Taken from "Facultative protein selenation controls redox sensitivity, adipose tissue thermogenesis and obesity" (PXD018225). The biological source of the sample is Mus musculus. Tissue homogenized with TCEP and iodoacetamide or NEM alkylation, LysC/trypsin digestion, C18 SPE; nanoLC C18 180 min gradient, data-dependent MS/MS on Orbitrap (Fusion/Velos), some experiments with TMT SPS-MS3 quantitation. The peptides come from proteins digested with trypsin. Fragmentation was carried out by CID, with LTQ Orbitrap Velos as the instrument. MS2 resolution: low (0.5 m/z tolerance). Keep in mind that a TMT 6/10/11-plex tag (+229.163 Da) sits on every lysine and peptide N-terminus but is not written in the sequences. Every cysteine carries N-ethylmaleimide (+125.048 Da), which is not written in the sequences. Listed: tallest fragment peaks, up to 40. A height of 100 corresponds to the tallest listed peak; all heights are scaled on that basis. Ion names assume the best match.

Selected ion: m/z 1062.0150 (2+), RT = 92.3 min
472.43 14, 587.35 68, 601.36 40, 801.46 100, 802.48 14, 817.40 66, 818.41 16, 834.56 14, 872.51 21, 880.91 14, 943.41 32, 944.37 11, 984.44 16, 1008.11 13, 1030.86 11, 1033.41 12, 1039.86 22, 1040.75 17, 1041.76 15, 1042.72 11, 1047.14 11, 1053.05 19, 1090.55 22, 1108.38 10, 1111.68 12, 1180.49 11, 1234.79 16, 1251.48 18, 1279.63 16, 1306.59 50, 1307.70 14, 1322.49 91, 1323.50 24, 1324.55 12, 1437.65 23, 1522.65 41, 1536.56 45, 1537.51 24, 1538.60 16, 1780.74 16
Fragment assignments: 601.36 = y4 | 817.40 = y6 | 1033.41 = y8 | 1180.49 = y9 | 1251.48 = y10 | 1322.49 = y11 | 1437.65 = y12 | 1536.56 = y13 | 1780.74 = y15 | 472.43 = b2 | 587.35 = b3 | 801.46 = b5 | 872.51 = b6 | 943.41 = b7 | 1090.55 = b8 | 1306.59 = b10 | 1522.65 = b12 | 1053.05 = parent-H2O²⁺ | 802.48 = b5 iso1 | 818.41 = y6 iso1 | 944.37 = b7 iso1 | 1307.70 = b10 iso1 | 1323.50 = y11 iso1 | 1537.51 = y13 iso1
Possible identities:
1. LEDVDAAFTDTDCVVR	0.99
Chemical formula: C88[13C]4H144N21[15N]O33S; Error: +3.0 ppm; Matched intensity: 78%; Backbone bonds with an ion: 10 of 15; Source protein: Ubiquitin carboxyl-terminal hydrolase 19 (Usp19, Q3UJD6); Organism: Mus musculus; Measured neutral mass: 2122.015 Da; Order taken from the database: T9-D10, T11-D12, C13-R16